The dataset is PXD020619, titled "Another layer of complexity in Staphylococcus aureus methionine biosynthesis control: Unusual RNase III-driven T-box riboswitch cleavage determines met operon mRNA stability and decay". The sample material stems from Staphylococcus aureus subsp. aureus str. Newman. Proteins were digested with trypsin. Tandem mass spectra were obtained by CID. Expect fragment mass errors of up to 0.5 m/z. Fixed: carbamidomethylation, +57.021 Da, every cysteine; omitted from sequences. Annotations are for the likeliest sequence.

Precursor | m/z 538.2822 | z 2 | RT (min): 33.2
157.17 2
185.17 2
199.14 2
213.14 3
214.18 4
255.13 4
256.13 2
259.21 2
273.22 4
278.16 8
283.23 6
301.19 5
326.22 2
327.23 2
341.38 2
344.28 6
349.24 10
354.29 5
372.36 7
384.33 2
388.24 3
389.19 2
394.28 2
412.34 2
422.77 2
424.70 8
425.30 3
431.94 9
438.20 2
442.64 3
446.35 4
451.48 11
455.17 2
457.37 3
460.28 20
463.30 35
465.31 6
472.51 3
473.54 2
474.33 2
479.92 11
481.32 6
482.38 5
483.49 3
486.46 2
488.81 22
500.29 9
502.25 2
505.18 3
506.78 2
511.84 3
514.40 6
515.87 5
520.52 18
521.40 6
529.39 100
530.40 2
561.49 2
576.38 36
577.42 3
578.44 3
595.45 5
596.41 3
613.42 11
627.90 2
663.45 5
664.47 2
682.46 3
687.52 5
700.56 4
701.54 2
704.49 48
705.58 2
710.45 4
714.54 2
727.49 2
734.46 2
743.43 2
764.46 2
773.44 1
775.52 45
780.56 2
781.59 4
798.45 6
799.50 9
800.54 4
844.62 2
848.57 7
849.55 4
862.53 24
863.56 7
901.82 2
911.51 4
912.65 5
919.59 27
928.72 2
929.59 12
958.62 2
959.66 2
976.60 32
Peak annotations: y2 +MK (278.16), y3 +A (349.24), y4 +N (463.30), y5 +I (576.38), y6 +Q (704.49), y7 +A (775.52), y8 +S (862.53), y8++ (431.94), y9 +G (919.59), y9++ (460.28), y10 +G (976.60), y10++ (488.81), b3 +VGG (214.18), b4 +S (301.19), b5 +A (372.36), b6 +Q (500.29), b7 +I (613.42), b8 +N (727.49), b9 +A (798.45), b10 +M (929.59), y4-NH3 (446.35), y6-NH3 (687.52), y8-H2O (844.62), y9-H2O++ (451.48), y10-H2O++ (479.92), b4-H2O (283.23), b5-H2O (354.29), b7-H2O (595.45), b8-NH3 (710.45), b10-H2O (911.51), a4 (273.22), prec-H2O++ (529.39), y5 isotope (577.42), y6 isotope (705.58), y8 isotope (863.56)
Peptide call: VGGSAQINAMK
Estimated probability: 99%
PTMs: none; Formula: C44H78N14O15S; Intensity explained: 72%; Backbone bonds with an ion: 10 of 10; Stretches of unproven order: none